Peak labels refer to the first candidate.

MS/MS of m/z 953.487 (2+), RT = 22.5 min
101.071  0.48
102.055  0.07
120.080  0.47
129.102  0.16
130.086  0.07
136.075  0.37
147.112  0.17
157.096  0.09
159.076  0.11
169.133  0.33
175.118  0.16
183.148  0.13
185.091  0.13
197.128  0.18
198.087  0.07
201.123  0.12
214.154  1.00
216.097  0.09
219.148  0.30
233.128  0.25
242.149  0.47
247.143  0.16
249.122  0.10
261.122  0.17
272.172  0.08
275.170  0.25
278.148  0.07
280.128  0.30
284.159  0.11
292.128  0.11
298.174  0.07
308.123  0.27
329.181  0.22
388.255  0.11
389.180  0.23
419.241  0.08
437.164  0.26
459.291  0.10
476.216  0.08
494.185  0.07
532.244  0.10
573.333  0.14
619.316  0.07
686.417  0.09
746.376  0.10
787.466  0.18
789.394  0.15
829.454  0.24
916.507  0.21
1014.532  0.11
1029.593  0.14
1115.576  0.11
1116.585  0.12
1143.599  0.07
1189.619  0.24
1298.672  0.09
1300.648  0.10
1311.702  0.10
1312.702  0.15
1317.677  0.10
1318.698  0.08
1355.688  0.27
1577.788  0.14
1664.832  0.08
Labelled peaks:
  147.112 y1+ +K
  275.170 y3+ +GA
  388.255 y4+ +L
  459.291 y5+ +A
  573.333 y6+ +N
  686.417 y7+ +L
  787.466 y8+ +T
  916.507 y9+ +E
  1029.593 y10+ +L
  1189.619 y11+ +C[Carbamidomethyl]
  1317.677 y12+ +Q
  1577.788 y14+ +PY
  789.394 y14++
  1664.832 y15+ +S
  242.149 b2+ +[Carbamidomethyl]-AL
  329.181 b3+ +S
  129.102 y1-H2O+
  130.086 y1-NH3+
  201.123 y2-NH3+
  1300.648 y12-NH3+
  101.071 a1+
  214.154 a2+
  157.096 SP-CO internal
  185.091 SP internal
  233.128 PY-CO internal
  261.122 PY internal
  292.128 YQ internal
  298.174 LSP internal
  389.180 PYQ internal
  476.216 SPYQ internal
  102.055 imm(E)
  136.075 imm(Y)
Putative peptide: [Carbamidomethyl]-ALSPYQC[Carbamidomethyl]LETLNALGAK
Posterior probability: 70%
Next best: none close
Observed mass: 1904.959 Da

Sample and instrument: Digested with trypsin. Spectra were recorded on Q Exactive HF using HCD fragmentation.